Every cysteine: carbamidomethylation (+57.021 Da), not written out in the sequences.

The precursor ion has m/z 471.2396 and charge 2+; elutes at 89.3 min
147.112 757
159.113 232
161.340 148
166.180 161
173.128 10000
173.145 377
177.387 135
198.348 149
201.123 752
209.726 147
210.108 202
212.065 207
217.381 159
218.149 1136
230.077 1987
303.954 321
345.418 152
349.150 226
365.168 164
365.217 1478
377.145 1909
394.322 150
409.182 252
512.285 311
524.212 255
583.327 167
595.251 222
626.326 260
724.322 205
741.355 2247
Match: SLDNFFAK [99%]
PTMs: none | Theoretical neutral mass: 940.4654 Da | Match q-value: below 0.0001 | Organism: Homo sapiens | Precursor neutral mass: 940.465 Da
What each peak is: 147.11 (y1); 218.15 (y2); 365.22 (y3); 512.29 (y4); 626.33 (y5); 741.36 (y6); 201.12 (b2); 724.32 (b6); 173.13 (a2); 230.08 (internal DN); 377.15 (internal DNF); 409.18 (internal NFF); 524.21 (internal DNFF)

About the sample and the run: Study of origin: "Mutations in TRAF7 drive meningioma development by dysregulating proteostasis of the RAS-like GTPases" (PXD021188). The sample comes from Homo sapiens. Sample details: material: primary meningeal cells; extract: tryptic digest, total proteome. Peptides were produced with trypsin as the protease. The instrument used was Q Exactive HF.